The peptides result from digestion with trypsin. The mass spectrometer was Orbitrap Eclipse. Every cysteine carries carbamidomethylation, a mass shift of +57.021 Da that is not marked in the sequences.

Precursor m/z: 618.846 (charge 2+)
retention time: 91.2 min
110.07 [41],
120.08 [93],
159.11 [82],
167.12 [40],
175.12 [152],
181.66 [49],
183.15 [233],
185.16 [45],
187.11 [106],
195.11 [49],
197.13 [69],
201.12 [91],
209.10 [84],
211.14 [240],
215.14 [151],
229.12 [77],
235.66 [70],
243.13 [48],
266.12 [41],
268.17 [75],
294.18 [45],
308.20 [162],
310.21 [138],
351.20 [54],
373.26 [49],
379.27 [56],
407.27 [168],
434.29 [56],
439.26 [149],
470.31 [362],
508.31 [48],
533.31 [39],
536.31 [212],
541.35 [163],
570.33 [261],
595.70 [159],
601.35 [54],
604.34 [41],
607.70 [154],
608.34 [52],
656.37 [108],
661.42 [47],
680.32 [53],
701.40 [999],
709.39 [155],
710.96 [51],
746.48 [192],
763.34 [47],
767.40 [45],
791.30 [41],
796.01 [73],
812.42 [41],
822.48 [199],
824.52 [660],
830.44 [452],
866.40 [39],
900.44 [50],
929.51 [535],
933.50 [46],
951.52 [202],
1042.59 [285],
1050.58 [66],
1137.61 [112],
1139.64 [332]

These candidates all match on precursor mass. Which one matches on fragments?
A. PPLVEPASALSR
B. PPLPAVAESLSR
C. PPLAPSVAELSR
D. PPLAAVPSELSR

(A)

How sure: 90%
Peak annotations:
m/z 701.40: y7
m/z 929.51: y9
m/z 830.44: y8
m/z 1139.64: y11
m/z 1042.59: y10
m/z 570.33: y11++
m/z 211.14: internal PL
m/z 183.15: internal PL-CO
m/z 536.31: b5
m/z 407.27: b4
m/z 308.20: b3
m/z 175.12: y1
m/z 439.26: internal PLVE
m/z 310.21: internal PLV
m/z 201.12: internal LS
m/z 229.12: internal VE
m/z 379.27: a4
m/z 351.20: y7++
m/z 195.11: b2
m/z 508.31: a5
m/z 604.34: y6
m/z 167.12: a2
m/z 533.31: y5